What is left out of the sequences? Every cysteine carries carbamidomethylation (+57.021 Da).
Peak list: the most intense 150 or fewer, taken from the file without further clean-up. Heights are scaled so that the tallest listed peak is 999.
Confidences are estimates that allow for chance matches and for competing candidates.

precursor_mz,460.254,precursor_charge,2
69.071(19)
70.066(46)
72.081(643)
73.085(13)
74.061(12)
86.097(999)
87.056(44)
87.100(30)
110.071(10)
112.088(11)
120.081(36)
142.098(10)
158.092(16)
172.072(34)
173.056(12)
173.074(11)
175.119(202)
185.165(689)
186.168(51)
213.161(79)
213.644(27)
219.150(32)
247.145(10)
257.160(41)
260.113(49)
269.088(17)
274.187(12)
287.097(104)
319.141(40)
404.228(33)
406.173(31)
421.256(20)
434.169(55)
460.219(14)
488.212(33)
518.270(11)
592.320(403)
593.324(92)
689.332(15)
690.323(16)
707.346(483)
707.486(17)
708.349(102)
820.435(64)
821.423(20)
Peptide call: VIDGNFVR
Certainty: 0.99
PTMs: none
Molecular formula: C41H66N12O12
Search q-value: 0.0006
From protein: Glyceraldehyde-3-phosphate dehydrogenase (SAMN04488557_0847, A0A1I7MZG2)
Residues: 303-310
Measured neutral mass: 918.493 Da
Residues whose order the peaks leave open: G4-N5
Peaks accounted for: 86.097 immonium L/I; 185.165 a_2; 72.081 immonium V; 707.346 y_6; 592.320 y_5; 175.119 y_1; 287.097 int DGN; 708.349 y_6 isotope; 593.324 y_5 isotope; 213.161 b_2; 820.435 y_7; 434.169 int DGNF; 186.168 a_2 isotope; 87.056 immonium N; 257.160 y_2-NH3; 319.141 int GNF; 120.081 immonium F; 172.072 int GN; 404.228 y_3-NH3; 219.150 int FV-CO; 87.100 immonium L/I isotope; 421.256 y_3; 690.323 y_6-NH3; 158.092 y_1-NH3; 689.332 y_6-H2O; 73.085 immonium V isotope; 173.056 int DG; 274.187 y_2; 173.074 int GN isotope; 518.270 y_4-NH3; 112.088 immonium R-NH3; 247.145 int FV

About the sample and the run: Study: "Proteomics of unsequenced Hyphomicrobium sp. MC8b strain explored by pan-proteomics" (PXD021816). The biological source of the sample is Hyphomicrobium sp. MC8b. The sample: strain: MC8b; material: cells; medium: mineral minimal medium; time: exponential phase; genome: PRJEB40967. Proteins were digested with trypsin. Recorded on Q Exactive HF.